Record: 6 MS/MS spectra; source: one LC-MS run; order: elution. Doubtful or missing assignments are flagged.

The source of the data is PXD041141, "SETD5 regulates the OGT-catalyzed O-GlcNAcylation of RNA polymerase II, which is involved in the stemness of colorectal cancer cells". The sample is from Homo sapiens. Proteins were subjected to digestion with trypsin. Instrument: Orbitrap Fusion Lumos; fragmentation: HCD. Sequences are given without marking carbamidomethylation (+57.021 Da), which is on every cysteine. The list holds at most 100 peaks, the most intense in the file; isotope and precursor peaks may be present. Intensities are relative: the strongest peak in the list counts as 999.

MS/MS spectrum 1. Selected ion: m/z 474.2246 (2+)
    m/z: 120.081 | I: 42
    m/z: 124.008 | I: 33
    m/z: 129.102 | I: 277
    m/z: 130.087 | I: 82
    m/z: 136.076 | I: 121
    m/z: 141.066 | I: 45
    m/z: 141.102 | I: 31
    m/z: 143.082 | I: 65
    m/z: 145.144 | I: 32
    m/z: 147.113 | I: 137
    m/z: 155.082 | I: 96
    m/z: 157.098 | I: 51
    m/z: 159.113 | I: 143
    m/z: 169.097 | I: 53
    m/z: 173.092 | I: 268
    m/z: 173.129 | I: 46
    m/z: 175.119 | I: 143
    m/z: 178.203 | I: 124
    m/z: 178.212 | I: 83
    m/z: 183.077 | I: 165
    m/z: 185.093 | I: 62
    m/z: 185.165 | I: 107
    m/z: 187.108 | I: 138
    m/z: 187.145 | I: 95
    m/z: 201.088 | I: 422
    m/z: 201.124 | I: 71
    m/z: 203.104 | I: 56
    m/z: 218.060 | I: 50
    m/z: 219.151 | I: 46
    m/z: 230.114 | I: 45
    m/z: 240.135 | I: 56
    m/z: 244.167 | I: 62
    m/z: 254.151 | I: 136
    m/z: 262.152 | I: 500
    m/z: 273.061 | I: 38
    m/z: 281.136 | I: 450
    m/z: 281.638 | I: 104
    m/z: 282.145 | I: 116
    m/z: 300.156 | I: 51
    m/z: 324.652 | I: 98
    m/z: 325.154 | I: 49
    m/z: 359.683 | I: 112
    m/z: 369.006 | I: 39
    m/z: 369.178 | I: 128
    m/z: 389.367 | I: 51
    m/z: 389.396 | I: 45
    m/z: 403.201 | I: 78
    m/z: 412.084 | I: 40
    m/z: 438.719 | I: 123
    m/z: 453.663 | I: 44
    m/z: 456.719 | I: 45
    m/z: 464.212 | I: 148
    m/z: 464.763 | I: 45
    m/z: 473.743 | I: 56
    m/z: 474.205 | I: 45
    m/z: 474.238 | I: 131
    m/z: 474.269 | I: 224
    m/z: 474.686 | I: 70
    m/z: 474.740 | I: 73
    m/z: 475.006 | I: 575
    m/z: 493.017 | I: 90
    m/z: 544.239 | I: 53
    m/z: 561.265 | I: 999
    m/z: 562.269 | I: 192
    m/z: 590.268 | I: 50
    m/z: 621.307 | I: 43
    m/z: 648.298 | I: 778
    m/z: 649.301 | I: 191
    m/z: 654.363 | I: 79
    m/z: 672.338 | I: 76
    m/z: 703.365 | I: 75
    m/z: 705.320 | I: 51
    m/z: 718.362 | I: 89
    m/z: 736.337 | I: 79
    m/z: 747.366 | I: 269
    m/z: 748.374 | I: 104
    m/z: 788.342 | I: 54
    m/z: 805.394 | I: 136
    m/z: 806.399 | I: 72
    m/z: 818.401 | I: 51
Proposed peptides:
1) EAVSPSDSR | high, 99%
Calculated mass: 946.4356 Da; Precursor error: -1.0 ppm; Bond coverage: 7 of 8; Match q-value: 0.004; Protein: Histone-lysine N-methyltransferase SETD5 (SETD5, Q9C0A6); Residues: 1141-1149; Protein's organism: Homo sapiens; Neutral mass: 946.435 Da
Peak assignments: 157.098 is int SP-CO; 159.113 is int VS-CO; 169.097 is int VS-H2O; 173.092 is a2; 175.119 is y1; 183.077 is b2-H2O; 185.093 is int SP; 187.108 is int VS; 201.088 is b2; 262.152 is y2; 281.136 is y5 2+; 281.638 is y5 2+ isotope; 282.145 is b3-H2O; 300.156 is b3; 324.652 is y6 2+; 325.154 is y6 2+ isotope; 369.178 is b4-H2O; 464.212 is y4; 544.239 is y5-NH3; 561.265 is y5; 562.269 is y5 isotope; 648.298 is y6; 649.301 is y6 isotope; 747.366 is y7; 748.374 is y7 isotope; 818.401 is y8

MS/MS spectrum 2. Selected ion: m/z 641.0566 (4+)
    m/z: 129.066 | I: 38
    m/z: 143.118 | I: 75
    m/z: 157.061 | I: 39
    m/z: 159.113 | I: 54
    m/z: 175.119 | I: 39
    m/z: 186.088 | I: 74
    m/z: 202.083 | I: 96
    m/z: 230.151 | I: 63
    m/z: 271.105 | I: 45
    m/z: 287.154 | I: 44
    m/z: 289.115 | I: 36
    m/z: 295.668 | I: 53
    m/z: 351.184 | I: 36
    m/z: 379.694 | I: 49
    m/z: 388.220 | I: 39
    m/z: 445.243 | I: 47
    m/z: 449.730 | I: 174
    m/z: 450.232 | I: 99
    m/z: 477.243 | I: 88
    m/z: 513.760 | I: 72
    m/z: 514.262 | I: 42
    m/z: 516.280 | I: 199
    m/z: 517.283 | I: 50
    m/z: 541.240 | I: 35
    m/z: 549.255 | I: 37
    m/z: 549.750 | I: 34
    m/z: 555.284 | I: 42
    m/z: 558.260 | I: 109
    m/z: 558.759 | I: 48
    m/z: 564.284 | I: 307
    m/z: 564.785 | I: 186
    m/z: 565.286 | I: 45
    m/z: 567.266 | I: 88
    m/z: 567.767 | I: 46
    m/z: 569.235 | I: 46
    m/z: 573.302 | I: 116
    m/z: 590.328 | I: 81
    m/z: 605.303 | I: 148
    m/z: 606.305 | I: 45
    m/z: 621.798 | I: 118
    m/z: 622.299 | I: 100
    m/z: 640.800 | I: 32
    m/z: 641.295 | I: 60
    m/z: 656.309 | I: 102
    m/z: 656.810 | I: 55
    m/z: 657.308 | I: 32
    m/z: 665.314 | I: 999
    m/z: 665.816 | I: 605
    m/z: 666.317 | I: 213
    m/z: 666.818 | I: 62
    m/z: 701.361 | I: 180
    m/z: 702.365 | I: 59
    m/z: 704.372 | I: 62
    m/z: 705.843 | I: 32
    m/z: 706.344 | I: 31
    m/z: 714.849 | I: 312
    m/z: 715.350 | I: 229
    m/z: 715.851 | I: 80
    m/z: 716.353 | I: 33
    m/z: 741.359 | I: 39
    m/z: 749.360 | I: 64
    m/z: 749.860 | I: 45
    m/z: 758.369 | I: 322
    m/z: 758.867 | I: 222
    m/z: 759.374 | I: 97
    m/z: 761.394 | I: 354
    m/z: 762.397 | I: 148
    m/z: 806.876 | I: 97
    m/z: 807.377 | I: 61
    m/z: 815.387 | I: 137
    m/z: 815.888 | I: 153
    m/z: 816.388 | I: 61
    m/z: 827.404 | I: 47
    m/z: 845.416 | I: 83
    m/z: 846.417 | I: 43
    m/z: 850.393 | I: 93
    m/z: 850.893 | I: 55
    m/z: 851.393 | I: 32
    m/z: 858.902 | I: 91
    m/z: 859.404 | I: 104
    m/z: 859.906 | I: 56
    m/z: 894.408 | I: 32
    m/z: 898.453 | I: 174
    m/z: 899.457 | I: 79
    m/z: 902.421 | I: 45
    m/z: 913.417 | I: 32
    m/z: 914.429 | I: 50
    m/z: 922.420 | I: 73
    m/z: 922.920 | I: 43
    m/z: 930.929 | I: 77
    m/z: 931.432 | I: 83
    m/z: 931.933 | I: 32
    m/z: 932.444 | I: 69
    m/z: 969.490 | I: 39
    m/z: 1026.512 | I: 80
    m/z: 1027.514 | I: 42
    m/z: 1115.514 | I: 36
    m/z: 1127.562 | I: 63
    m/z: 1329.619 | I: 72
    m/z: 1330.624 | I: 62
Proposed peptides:
1) SK(me)SAGAGQGSSNSVSDTGAHGVQGSSAR | fairly high, 85%
Calculated mass: 2560.1862 Da; Precursor error: +4.3 ppm; Bond coverage: 21 of 27; Protein: Histone-lysine N-methyltransferase SETD5 (SETD5, Q9C0A6); Residues: 1094-1121; Protein's organism: Homo sapiens; Neutral mass: 2560.197 Da
Peak assignments: 129.066 is int AG; 175.119 is y1; 186.088 is int GQ; 202.083 is int SN; 230.151 is b2; 271.105 is int SSN-H2O; 287.154 is b7 2+; 289.115 is int SSN; 351.184 is b8 2+; 379.694 is b9 2+; 388.220 is b4; 445.243 is b5; 449.730 is y9 2+; 450.232 is y9 2+ isotope; 477.243 is y5; 513.760 is y11 2+; 514.262 is y11 2+ isotope; 516.280 is b6; 517.283 is b6 isotope; 558.260 is b13-H2O 2+; 558.759 is b13-H2O 2+ isotope; 564.284 is y12 2+; 564.785 is y12 2+ isotope; 565.286 is y12 2+ 2nd isotope; 567.266 is b13 2+; 567.767 is b13 2+ isotope; 573.302 is b7; 605.303 is y6; 606.305 is y6 isotope; 621.798 is y13 2+; 622.299 is y13 2+ isotope; 656.309 is y14-H2O 2+; 656.810 is y14-H2O 2+ isotope; 657.308 is y14-H2O 2+ 2nd isotope; 665.314 is y14 2+; 665.816 is y14 2+ isotope; 666.317 is y14 2+ 2nd isotope; 666.818 is y14 2+ 3rd isotope; 701.361 is b8; 702.365 is b8 isotope; 704.372 is y7; 705.843 is y15-H2O 2+; 706.344 is y15-H2O 2+ isotope; 714.849 is y15 2+; 715.350 is y15 2+ isotope; 715.851 is y15 2+ 2nd isotope; 716.353 is y15 2+ 3rd isotope; 741.359 is b9-NH3; 749.360 is y16-H2O 2+; 749.860 is y16-H2O 2+ isotope; 761.394 is y8; 762.397 is y8 isotope; 806.876 is y17-NH3 2+; 807.377 is y17-NH3 2+ isotope; 815.387 is y17 2+; 815.888 is y17 2+ isotope; 816.388 is y17 2+ 2nd isotope; 827.404 is b10-H2O; 845.416 is b10; 846.417 is b10 isotope; 850.393 is y18-NH3 2+; 850.893 is y18-NH3 2+ isotope; 851.393 is y18-NH3 2+ 2nd isotope; 858.902 is y18 2+; 859.404 is y18 2+ isotope; 859.906 is y18 2+ 2nd isotope; 898.453 is y9; 899.457 is y9 isotope; 902.421 is y19 2+; 914.429 is b11-H2O; 922.420 is y20-NH3 2+; 922.920 is y20-NH3 2+ isotope; 930.929 is y20 2+; 931.432 is y20 2+ isotope; 931.933 is y20 2+ 2nd isotope; 969.490 is y10; 1026.512 is y11; 1027.514 is y11 isotope; 1115.514 is b13-H2O; 1127.562 is y12; 1329.619 is y14; 1330.624 is y14 isotope

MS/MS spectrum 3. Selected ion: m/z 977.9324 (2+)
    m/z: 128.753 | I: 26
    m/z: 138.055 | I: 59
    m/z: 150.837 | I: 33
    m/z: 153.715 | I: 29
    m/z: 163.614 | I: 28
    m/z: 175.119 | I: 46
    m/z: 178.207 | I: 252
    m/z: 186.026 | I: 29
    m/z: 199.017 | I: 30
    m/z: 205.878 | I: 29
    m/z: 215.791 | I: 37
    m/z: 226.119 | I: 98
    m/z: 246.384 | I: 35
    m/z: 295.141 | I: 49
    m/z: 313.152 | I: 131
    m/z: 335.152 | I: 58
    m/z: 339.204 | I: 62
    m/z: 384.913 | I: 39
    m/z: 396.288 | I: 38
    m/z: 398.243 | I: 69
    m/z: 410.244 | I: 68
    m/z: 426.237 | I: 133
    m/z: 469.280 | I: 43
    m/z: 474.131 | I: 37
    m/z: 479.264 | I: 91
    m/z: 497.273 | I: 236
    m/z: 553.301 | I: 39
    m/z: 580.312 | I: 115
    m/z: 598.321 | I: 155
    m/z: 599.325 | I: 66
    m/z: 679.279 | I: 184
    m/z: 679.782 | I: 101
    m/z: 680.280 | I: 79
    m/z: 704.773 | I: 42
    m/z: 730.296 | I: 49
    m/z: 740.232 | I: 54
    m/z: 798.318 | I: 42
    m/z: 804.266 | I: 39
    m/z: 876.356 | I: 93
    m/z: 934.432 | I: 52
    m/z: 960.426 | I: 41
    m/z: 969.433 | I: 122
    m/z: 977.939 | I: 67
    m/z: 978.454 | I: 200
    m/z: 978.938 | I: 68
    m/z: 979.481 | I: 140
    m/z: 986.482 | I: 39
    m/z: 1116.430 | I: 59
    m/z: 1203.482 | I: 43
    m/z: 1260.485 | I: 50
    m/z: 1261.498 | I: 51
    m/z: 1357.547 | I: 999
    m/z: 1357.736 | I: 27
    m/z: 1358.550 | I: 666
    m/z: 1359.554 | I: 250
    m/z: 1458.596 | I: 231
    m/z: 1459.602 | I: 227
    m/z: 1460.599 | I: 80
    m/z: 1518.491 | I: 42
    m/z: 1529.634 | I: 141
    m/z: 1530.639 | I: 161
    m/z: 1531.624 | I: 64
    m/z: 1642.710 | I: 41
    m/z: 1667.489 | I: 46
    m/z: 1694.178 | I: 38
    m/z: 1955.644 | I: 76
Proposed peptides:
1) SPQLATPGSSH(ox)PGEEECR | medium, 70%
Neutral mass: 1953.850 Da
Peak assignments: 175.119 is y1; 226.119 is int PQ; 295.141 is b3-H2O; 313.152 is b3; 335.152 is y2; 339.204 is int PQL; 398.243 is a4; 410.244 is int PQLA; 426.237 is b4; 469.280 is a5; 479.264 is b5-H2O; 497.273 is b5; 580.312 is b6-H2O; 598.321 is b6; 599.325 is b6 isotope; 679.279 is y12 2+; 679.782 is y12 2+ isotope; 680.280 is y12 2+ 2nd isotope; 876.356 is y7; 977.939 is p 2+; 1116.430 is y9; 1203.482 is y10; 1260.485 is y11; 1261.498 is y11 isotope; 1357.547 is y12; 1358.550 is y12 isotope; 1359.554 is y12 2nd isotope; 1458.596 is y13; 1459.602 is y13 isotope; 1460.599 is y13 2nd isotope; 1529.634 is y14; 1530.639 is y14 isotope; 1642.710 is y15

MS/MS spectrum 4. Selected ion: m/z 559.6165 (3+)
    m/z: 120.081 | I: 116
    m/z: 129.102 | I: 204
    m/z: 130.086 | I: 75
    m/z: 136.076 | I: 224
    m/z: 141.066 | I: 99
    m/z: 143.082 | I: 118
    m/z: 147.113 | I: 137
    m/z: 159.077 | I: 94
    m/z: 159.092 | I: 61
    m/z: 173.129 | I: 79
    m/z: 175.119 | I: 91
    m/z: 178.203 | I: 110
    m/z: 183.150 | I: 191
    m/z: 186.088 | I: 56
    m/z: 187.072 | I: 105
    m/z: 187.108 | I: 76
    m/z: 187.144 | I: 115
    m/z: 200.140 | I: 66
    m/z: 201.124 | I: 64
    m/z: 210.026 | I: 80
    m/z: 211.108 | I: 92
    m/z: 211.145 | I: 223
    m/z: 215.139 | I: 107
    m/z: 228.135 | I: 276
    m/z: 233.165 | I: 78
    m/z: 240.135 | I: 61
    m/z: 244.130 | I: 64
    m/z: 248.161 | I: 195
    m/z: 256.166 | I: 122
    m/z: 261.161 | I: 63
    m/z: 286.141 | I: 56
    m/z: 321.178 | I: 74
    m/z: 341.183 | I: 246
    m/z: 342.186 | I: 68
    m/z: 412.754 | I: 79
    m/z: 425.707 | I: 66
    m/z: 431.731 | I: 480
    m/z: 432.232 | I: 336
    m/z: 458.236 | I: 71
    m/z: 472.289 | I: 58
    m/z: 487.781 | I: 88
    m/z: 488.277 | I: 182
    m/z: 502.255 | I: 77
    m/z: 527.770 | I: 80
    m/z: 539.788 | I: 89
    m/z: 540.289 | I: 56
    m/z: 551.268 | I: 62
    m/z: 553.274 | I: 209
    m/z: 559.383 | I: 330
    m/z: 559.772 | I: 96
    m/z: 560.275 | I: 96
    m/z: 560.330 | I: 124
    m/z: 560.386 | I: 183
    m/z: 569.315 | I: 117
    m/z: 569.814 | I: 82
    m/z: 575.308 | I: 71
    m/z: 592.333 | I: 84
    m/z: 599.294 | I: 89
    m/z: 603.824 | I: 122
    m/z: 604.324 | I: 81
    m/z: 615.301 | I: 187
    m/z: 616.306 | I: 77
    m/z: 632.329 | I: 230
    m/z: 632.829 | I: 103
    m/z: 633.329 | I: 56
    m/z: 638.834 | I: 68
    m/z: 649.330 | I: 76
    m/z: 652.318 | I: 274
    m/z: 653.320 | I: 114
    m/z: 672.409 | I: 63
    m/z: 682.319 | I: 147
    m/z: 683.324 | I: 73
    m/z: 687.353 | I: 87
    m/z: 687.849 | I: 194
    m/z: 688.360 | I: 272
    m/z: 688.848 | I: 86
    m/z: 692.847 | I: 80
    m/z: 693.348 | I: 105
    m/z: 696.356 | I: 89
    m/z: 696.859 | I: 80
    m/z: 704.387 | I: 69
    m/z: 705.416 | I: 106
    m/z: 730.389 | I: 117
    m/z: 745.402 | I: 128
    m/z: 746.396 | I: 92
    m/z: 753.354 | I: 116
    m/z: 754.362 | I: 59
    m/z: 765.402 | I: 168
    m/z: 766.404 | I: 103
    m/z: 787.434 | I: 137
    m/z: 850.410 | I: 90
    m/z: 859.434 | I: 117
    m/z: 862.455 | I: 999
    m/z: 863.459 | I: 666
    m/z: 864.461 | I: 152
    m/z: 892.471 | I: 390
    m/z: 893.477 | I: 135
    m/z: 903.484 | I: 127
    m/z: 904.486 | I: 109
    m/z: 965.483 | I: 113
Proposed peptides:
1) ADVQNALEQHLHSSK | fairly high, 90%
Calculated mass: 1675.8278 Da; Precursor error: -0.1 ppm; Bond coverage: 9 of 14; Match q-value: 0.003; Protein: Histone-lysine N-methyltransferase SETD5 (SETD5, Q9C0A6); Residues: 227-241; Protein's organism: Homo sapiens; Neutral mass: 1675.828 Da
Peak assignments: 129.102 is y1-H2O; 130.086 is y1-NH3; 147.113 is y1; 159.077 is a2; 187.072 is b2; 286.141 is b3; 321.178 is y3; 458.236 is y4; 539.788 is y9 2+; 540.289 is y9 2+ isotope; 575.308 is y10 2+; 632.329 is y11 2+; 632.829 is y11 2+ isotope; 633.329 is y11 2+ 2nd isotope; 687.353 is y12-H2O 2+; 687.849 is y12-NH3 2+; 696.356 is y12 2+; 696.859 is y12 2+ isotope; 965.483 is y8

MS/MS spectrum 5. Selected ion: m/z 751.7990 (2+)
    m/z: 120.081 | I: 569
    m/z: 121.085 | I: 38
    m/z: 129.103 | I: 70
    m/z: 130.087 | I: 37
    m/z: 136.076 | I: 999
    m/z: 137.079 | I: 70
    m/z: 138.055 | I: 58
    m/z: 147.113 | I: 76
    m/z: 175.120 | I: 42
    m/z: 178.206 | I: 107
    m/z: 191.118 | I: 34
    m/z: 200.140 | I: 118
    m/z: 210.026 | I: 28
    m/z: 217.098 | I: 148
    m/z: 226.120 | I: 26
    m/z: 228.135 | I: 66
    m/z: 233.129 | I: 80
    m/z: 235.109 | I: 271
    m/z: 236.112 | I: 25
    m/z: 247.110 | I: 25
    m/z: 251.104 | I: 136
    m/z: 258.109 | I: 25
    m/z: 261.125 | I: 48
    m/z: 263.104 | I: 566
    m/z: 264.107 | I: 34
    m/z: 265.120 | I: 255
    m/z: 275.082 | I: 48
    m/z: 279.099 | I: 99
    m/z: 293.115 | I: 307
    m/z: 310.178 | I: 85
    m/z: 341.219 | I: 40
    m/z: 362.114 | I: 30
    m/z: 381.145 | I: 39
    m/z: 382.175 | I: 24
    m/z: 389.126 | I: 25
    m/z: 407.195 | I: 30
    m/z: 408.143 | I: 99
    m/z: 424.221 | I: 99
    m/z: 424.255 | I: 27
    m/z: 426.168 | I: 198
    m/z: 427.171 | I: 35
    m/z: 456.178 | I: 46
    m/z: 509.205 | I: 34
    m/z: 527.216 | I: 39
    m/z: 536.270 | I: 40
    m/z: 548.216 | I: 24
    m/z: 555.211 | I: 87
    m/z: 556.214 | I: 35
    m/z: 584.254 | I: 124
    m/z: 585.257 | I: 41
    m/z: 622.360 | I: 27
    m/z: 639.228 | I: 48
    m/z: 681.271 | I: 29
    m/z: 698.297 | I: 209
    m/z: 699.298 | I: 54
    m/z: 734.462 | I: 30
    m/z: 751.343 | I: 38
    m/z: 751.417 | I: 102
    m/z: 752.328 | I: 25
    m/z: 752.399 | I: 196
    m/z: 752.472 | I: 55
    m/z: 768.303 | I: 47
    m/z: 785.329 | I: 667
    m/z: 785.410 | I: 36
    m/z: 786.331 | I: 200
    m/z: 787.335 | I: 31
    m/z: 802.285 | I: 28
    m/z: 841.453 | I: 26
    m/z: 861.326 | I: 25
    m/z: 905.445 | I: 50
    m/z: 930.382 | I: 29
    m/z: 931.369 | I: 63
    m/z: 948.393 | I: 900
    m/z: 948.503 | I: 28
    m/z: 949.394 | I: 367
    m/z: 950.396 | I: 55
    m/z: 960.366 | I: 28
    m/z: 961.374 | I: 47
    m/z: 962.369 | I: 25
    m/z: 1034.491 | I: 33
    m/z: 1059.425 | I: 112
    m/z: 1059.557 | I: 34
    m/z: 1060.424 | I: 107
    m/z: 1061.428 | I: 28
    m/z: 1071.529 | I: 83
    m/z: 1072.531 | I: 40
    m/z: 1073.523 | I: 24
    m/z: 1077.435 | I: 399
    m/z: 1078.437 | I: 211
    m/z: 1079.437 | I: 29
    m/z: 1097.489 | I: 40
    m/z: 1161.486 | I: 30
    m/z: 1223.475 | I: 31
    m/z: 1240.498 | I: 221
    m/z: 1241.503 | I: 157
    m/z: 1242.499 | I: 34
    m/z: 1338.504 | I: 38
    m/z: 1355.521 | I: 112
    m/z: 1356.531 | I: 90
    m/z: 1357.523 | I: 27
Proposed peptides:
1) FDYEYSNCNYK | high, 99%
Calculated mass: 1501.5820 Da; Precursor error: +1.0 ppm; Bond coverage: 10 of 10; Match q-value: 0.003; Protein: Histone-lysine N-methyltransferase SETD5 (SETD5, Q9C0A6); Residues: 389-399; Protein's organism: Homo sapiens; Neutral mass: 1501.583 Da
Peak assignments: 120.081 is immonium F; 121.085 is immonium F isotope; 129.103 is y1-H2O; 130.087 is y1-NH3; 136.076 is immonium Y; 137.079 is immonium Y isotope; 147.113 is y1; 235.109 is a2; 236.112 is a2 isotope; 251.104 is int YS; 263.104 is b2; 264.107 is b2 isotope; 265.120 is int YE-CO; 275.082 is int NC; 279.099 is int DY; 293.115 is int YE; 310.178 is y2; 362.114 is int SNC; 389.126 is int NCN; 407.195 is y3-NH3; 408.143 is int DYE; 424.221 is y3; 426.168 is b3; 427.171 is b3 isotope; 456.178 is int YEY; 527.216 is a4; 555.211 is b4; 556.214 is b4 isotope; 584.254 is y4; 585.257 is y4 isotope; 681.271 is y5-NH3; 698.297 is y5; 699.298 is y5 isotope; 768.303 is y6-NH3; 785.329 is y6; 786.331 is y6 isotope; 787.335 is y6 2nd isotope; 930.382 is y7-H2O; 931.369 is y7-NH3; 948.393 is y7; 949.394 is y7 isotope; 950.396 is y7 2nd isotope; 1059.425 is y8-H2O; 1060.424 is y8-H2O isotope; 1061.428 is y8-H2O 2nd isotope; 1077.435 is y8; 1078.437 is y8 isotope; 1079.437 is y8 2nd isotope; 1223.475 is y9-NH3; 1240.498 is y9; 1241.503 is y9 isotope; 1242.499 is y9 2nd isotope; 1338.504 is y10-NH3; 1355.521 is y10; 1356.531 is y10 isotope; 1357.523 is y10 2nd isotope

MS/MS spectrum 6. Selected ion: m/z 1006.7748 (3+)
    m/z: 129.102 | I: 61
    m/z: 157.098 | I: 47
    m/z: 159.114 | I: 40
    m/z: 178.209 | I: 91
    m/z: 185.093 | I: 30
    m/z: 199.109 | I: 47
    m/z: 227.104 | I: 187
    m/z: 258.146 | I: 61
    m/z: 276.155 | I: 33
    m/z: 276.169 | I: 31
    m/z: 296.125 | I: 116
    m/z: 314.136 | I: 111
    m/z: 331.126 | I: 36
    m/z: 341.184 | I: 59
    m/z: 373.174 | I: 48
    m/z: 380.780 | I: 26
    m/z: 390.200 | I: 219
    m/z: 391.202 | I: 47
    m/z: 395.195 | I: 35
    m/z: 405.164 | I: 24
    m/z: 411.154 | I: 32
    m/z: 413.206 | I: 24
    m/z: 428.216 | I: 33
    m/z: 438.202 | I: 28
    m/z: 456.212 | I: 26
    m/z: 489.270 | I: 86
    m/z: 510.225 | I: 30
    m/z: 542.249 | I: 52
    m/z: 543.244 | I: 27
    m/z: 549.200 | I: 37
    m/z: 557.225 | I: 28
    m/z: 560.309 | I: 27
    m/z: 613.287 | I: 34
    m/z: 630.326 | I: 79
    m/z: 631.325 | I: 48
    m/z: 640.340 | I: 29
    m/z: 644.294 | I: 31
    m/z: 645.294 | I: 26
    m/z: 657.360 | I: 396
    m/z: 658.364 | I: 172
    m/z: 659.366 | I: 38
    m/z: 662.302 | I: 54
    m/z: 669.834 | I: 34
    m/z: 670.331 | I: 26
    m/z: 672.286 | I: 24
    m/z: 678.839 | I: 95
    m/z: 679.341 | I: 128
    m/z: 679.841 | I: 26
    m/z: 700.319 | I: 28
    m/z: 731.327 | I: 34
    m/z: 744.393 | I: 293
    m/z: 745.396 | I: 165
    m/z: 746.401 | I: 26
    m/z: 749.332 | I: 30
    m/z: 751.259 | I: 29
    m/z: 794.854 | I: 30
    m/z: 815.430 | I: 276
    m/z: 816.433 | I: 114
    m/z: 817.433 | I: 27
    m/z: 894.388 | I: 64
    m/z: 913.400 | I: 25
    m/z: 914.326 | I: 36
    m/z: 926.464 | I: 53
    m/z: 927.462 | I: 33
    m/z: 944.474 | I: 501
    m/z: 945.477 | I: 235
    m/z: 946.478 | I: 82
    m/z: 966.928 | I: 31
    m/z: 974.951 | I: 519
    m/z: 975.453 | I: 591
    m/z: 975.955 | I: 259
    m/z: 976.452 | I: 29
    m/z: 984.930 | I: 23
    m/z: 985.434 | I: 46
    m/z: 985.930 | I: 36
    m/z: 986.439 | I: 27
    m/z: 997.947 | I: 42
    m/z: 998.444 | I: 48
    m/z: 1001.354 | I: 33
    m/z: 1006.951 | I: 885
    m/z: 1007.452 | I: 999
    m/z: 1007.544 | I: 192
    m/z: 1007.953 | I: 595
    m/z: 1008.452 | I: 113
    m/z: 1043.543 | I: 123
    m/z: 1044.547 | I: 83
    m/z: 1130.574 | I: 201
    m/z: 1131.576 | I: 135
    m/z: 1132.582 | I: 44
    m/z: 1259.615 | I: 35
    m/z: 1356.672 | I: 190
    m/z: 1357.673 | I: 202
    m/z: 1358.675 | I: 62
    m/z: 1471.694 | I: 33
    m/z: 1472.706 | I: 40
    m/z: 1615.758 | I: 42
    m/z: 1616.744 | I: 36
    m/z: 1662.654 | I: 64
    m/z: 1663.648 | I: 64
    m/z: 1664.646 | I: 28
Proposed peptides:
1) GVTTSDTSYSDM(ox)AAGSDPESVEASPAVNEK | high, 99%
Calculated mass: 3017.2931 Da; Precursor error: +3.1 ppm; Bond coverage: 18 of 29; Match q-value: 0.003; Protein: Histone-lysine N-methyltransferase SETD5 (SETD5, Q9C0A6); Residues: 8-37; Protein's organism: Homo sapiens; Neutral mass: 3017.303 Da
Peak assignments: 129.102 is a2; 157.098 is b2; 185.093 is int SP; 199.109 is int PE-CO; 227.104 is int PE; 258.146 is b3; 276.155 is y2; 296.125 is int PES-H2O; 314.136 is int PES; 331.126 is int AGSD; 341.184 is b4-H2O; 373.174 is y3-NH3; 390.200 is y3; 391.202 is y3 isotope; 405.164 is int TTSD; 413.206 is int PESV; 428.216 is b5-H2O; 489.270 is y4; 542.249 is int PESVE; 543.244 is b6-H2O; 560.309 is y5; 613.287 is int PESVEA; 644.294 is b7-H2O; 645.294 is b7-H2O isotope; 657.360 is y6; 658.364 is y6 isotope; 659.366 is y6 2nd isotope; 662.302 is b7; 669.834 is y13-H2O 2+; 670.331 is y13-H2O 2+ isotope; 678.839 is y13 2+; 679.341 is y13 2+ isotope; 679.841 is y13 2+ 2nd isotope; 731.327 is b8-H2O; 744.393 is y7; 745.396 is y7 isotope; 746.401 is y7 2nd isotope; 749.332 is b8; 815.430 is y8; 816.433 is y8 isotope; 817.433 is y8 2nd isotope; 894.388 is b9-H2O; 926.464 is y9-H2O; 927.462 is y9-H2O isotope; 944.474 is y9; 945.477 is y9 isotope; 946.478 is y9 2nd isotope; 1043.543 is y10; 1044.547 is y10 isotope; 1130.574 is y11; 1131.576 is y11 isotope; 1132.582 is y11 2nd isotope; 1259.615 is y12; 1356.672 is y13; 1357.673 is y13 isotope; 1358.675 is y13 2nd isotope; 1471.694 is y14; 1472.706 is y14 isotope; 1615.758 is y16; 1662.654 is b17; 1663.648 is b17 isotope; 1664.646 is b17 2nd isotope